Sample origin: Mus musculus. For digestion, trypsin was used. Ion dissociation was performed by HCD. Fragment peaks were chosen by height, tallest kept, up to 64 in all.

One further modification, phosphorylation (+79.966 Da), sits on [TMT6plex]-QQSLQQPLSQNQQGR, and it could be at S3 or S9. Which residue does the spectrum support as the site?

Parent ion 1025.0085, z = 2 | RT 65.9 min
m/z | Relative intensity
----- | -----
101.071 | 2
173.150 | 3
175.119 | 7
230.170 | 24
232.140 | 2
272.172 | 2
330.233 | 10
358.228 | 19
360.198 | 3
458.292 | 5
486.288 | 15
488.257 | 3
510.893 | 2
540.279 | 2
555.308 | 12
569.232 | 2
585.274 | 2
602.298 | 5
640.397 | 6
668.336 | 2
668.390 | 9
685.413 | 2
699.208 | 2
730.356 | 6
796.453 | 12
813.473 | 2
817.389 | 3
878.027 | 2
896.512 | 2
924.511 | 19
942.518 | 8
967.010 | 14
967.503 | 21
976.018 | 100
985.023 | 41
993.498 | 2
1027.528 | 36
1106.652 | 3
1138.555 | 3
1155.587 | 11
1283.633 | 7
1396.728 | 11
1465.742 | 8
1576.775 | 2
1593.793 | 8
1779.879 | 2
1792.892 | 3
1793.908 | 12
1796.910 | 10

The modification is placed on S3, which gives [TMT6plex]-QQS[Phospho]LQQPLSQNQQGR. For y9 at 1027.528, y10 at 1155.587 and y12 at 1396.728, S3 gives a match and placement on S9 gives none.

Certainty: firm
Interpreted peaks: Q immonium 101.071 | y1 175.119 | tag ion 230.170 | y2 232.140 | a1 330.233 | b1 358.228 | y3 360.198 | a2 458.292 | b2 486.288 | y4 488.257 | int PLSQN 540.279 | b3-H3PO4 555.308 | y5-NH3 585.274 | y5 602.298 | int PLSQNQ 668.336 | b4-H3PO4 668.390 | y6 730.356 | b5-H3PO4 796.453 | y7 817.389 | b6-H3PO4 924.511 | precursor-H3PO4++ 976.018 | y9 1027.528 | y10-NH3 1138.555 | y10 1155.587 | y11 1283.633 | y12 1396.728 | y13-H3PO4 1465.742 | y14-H3PO4 1593.793